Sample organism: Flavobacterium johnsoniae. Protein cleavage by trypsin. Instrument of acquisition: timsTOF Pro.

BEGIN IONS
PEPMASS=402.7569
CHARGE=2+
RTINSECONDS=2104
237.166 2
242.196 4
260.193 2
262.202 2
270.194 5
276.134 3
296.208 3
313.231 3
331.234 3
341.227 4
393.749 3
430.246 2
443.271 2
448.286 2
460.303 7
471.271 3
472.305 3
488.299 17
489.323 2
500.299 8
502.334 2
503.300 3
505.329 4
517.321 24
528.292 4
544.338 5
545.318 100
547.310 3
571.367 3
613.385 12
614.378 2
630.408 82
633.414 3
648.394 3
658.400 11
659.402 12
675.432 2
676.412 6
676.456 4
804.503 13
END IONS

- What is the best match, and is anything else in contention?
  RLAFGLK
Probability: 90%
Other possibilities: n/a

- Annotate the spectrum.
  545.318 (b5); 630.408 (a6); 517.321 (a5); 488.299 (b4); 804.503 (p); 658.400 (b6); 460.303 (a4); 270.194 (b2); 528.292 (b5-NH3); 341.227 (b3); 242.196 (a2); 393.749 (p-H2O^2); 276.134 (int. AFG); 471.271 (b4-NH3); 313.231 (a3); 260.193 (y2)

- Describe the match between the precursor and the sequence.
  Referenced to the computed m/z of 402.7582, the error is -3.1 ppm.

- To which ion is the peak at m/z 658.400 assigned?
  m/z 658.400: b6, the first 6 residues (RLAFGL), charge 1+.